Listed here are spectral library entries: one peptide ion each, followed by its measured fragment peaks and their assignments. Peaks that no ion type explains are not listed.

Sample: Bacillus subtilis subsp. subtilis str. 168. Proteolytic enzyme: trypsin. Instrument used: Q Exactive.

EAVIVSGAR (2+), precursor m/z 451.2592
173.092|287 <a2>
175.118|268 <y1>
183.076|190 <b2-H2O>
185.165|399 <internal-VI-CO>
201.086|536 <b2>
213.159|114 <internal-VI>
282.146|74 <b3-H2O>
300.154|198 <b3>
390.207|489 <y4>
489.279|1000 <y5>
602.358|478 <y6>
701.433|299 <y7>
Assignment confidence: 99%